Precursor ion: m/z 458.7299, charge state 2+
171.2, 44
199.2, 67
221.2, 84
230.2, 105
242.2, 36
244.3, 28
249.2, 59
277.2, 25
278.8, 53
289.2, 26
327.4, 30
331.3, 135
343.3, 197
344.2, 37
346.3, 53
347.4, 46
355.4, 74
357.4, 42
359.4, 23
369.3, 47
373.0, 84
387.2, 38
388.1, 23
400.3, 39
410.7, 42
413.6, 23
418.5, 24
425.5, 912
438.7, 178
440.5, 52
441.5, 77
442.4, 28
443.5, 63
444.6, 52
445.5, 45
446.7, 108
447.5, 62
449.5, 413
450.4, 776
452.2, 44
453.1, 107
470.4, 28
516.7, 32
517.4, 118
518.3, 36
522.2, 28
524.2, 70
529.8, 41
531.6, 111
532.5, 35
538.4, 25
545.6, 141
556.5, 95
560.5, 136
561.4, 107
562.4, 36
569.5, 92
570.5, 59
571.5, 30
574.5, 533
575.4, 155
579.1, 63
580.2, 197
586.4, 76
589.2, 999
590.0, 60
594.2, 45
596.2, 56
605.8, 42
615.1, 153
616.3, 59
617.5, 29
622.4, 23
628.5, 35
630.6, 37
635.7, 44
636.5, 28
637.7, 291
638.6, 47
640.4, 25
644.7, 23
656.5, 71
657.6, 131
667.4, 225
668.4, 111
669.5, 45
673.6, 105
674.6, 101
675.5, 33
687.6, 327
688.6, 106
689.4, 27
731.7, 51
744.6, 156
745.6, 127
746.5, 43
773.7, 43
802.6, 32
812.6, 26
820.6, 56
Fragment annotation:
mz,ion
244.3,y2 +PK
331.3,y3 +S
517.4,y4 +W
574.5,y5 +G
687.6,y6 +L
802.6,y7 +D
230.2,b2 +ND
343.3,b3 +L
400.3,b4 +G
586.4,b5 +W
673.6,b6 +S
556.5,y5-18
569.5,b5-17
449.5,precursor-18^2
518.3,y4 iso1
575.4,y5 iso1
688.6,y6 iso1
Candidate peptides:
  NDLGWSPK: 0.99
Explained intensity: 25%
Bonds covered: 6 of 7
Observed mass: 915.445 Da

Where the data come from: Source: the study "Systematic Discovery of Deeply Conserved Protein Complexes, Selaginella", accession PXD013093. organism=Selaginella moellendorffii. Recorded for this sample: run type: fraction series; material: green tissue; extract: native protein extract, size exclusion chromatography; fraction: SEC fraction 20. The peptides result from digestion with trypsin. Measured on Orbitrap Fusion Lumos. Fragment m/z values are accurate only to about 0.5.